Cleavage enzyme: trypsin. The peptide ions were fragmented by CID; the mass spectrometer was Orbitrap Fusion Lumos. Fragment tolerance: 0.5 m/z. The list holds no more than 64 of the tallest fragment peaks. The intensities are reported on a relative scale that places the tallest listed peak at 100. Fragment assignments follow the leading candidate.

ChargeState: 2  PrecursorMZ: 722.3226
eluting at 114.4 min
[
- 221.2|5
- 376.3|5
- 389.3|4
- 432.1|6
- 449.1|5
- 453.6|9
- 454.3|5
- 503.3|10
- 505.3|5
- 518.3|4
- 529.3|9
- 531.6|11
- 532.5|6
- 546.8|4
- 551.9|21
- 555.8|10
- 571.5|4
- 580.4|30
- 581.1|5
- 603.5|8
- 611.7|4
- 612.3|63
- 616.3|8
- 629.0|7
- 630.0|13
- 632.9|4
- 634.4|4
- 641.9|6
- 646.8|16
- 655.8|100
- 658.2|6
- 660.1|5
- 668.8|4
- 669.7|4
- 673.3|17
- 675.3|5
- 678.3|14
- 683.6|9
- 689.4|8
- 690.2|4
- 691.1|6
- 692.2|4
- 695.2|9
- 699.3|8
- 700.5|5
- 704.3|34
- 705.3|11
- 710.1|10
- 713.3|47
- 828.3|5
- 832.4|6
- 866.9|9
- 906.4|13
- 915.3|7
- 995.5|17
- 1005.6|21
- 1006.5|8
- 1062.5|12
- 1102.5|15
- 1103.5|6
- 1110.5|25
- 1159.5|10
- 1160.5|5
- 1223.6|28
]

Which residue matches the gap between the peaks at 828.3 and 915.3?
The spacing comes out at 87.0. That corresponds to serine (S), residue mass 87.0.

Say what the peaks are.
y2 221.2, y4-NH3 432.1, y4 449.1, b3 529.3, y5 612.3, b4 616.3, a5 689.4, b5-H2O 699.3, precursor-H2O^2+ 713.3, y7 828.3, b6 832.4, y8 915.3, b7 995.5, b8 1110.5, b9 1223.6

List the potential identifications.
[+229.1629]-NNASTDYDLSD [0.99]

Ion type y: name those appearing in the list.
y2, y4, y5, y7 and y8.